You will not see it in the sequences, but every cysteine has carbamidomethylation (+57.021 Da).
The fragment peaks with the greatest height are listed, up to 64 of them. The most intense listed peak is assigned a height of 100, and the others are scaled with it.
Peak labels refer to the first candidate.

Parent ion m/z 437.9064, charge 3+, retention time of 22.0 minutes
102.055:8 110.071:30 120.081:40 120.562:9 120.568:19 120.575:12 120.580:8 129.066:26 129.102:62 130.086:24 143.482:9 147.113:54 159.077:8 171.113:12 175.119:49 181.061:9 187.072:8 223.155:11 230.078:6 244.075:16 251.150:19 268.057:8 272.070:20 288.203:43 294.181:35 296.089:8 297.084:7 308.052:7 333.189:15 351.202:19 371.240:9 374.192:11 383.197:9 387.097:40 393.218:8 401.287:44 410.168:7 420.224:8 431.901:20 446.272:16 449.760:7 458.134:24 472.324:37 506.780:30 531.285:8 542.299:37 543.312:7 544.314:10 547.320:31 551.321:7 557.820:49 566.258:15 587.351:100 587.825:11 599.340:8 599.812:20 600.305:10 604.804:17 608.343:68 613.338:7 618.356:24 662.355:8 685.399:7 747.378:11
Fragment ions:
175.12 y1
333.19 y3
446.27 y4
547.32 y5
618.36 y6
531.29 y10^2
587.83 y11^2
251.15 b2
566.26 b5
383.20 b7^2
747.38 b7-H2O
374.19 b7-H2O^2
223.16 a2
431.90 prec-H2O^3
102.06 imm E
110.07 imm H
Proposed sequence: HLEGEKATLSAR [0.99]
Mods: none | Calculated monoisotopic mass: 1310.6943 Da | Error: +2.4 ppm | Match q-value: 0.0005 | Stretches of unproven order: E3-E5, S10-A11

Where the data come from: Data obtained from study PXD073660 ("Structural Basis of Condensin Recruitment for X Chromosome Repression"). The biological source of the sample is Caenorhabditis elegans. The sample: treatment: BS3 cross-linking; dose: 0.5 mM BS3; extract: in-gel trypsin digest of cross-linked bands. Digested with trypsin. Data were collected on Orbitrap Ascend.